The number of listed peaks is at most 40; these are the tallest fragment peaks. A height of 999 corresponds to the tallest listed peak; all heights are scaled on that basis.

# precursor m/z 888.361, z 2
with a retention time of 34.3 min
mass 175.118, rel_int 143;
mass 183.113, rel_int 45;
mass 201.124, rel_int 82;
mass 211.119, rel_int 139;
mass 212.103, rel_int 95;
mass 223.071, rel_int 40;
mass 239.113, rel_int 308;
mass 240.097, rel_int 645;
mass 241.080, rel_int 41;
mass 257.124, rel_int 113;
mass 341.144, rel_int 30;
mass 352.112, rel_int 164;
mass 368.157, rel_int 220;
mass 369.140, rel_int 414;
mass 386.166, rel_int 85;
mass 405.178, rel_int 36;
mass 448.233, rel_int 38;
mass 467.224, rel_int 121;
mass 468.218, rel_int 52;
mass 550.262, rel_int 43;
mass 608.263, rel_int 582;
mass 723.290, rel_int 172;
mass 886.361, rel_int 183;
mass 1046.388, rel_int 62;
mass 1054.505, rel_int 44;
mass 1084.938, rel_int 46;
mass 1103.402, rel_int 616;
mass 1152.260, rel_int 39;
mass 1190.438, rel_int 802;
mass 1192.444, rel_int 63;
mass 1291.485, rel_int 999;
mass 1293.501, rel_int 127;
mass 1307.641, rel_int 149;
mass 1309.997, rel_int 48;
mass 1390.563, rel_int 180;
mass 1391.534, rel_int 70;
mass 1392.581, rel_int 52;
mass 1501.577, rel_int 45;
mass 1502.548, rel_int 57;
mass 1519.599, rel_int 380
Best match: QQEVTSGC[Carbamidomethyl]YDC[Carbamidomethyl]C[Carbamidomethyl]IR - 0.99
Molecular formula: C69H110N22O27S3
Matched intensity: 82%
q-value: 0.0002
Stretches of unproven order: C12-I13
Assignments: y1 at 175.118 | internal VT-H2O at 183.113 | internal VT at 201.124 | b2-H2O at 239.113 | b2-NH3 at 240.097 | b2 at 257.124 | b3-H2O at 368.157 | b3-NH3 at 369.140 | b3 at 386.166 | y3 at 448.233 | b4-H2O at 467.224 | y4 at 608.263 | y5 at 723.290 | y6 at 886.361 | y7 at 1046.388 | y8 at 1103.402 | y9 at 1190.438 | y10 at 1291.485 | y11 at 1390.563 | y12-H2O at 1501.577 | y12 at 1519.599

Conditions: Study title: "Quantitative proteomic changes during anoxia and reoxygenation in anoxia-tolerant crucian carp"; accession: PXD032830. The proteins were cleaved with trypsin. Run on Q Exactive.